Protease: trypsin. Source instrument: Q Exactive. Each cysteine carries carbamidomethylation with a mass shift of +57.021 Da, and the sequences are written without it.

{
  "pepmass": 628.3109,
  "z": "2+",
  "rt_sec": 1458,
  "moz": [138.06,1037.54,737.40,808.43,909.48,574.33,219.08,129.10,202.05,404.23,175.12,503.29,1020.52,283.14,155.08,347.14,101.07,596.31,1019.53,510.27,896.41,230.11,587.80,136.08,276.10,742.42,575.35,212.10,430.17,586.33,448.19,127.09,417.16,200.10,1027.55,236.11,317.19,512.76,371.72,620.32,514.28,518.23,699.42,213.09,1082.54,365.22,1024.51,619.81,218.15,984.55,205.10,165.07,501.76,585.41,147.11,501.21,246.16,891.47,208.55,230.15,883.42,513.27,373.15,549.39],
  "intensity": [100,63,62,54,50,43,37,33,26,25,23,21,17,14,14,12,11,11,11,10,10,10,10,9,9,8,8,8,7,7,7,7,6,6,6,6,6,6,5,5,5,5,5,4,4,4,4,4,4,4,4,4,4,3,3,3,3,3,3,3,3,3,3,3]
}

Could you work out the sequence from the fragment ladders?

Precursor at m/z 628.3109 and 2+, hence neutral mass 1254.607 Da.

y series, C-terminal end first, starting from the mass of water plus a proton (19.018):
y1 175.12: +156.10 = R
y2 246.16: +71.04 = A
y3 317.19: +71.03 = A
y4 404.23: +87.04 = S
y5 503.29: +99.06 = V
y6 574.33: +71.04 = A
y7 737.40: +163.07 = Y
y8 808.43: +71.03 = A
y9 909.48: +101.05 = T
y10 1037.54: +128.06 = Q
The last y ion falls 218.07 short of MH+, which corresponds to a gap (could be A + M(+15.99), or M + S, in either order)

The b-ion series, read from the N-terminus, with a start of 1.007 (one proton):
b2 219.08: +218.07 = a gap (could be A + M(+15.99), or M + S, in either order)
b3 347.14: +128.06 = Q
b4 448.19: +101.05 = T

So far the sequence reads <gap 218.07>QTAYAVSAAR, with masses in place of the unread parts.

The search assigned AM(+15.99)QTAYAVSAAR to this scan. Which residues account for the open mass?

AM(+15.99) accounts for the 218.07 gap (calc. 218.073).
Peptide mass: 1254.603 Da (calculated).

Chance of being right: 99%
Fragment ions:
| m/z | ion |
|---|---|
| 101.07 | imm Q |
| 136.08 | imm Y |
| 155.08 | b2-64 |
| 175.12 | y1 |
| 212.10 | int(QT-18) |
| 219.08 | b2 |
| 230.11 | int(QT) |
| 246.16 | y2 |
| 276.10 | int(M(+15.99)Q) |
| 283.14 | b3-64 |
| 317.19 | y3 |
| 347.14 | b3 |
| 404.23 | y4 |
| 430.17 | b4-18 |
| 448.19 | b4 |
| 501.21 | b5-18 |
| 503.29 | y5 |
| 510.27 | y10-18(2+) |
| 574.33 | y6 |
| 596.31 | parent-64(2+) |
| 737.40 | y7 |
| 808.43 | y8 |
| 891.47 | y9-18 |
| 909.48 | y9 |
| 1019.53 | y10-18 |
| 1020.52 | y10-17 |
| 1037.54 | y10 |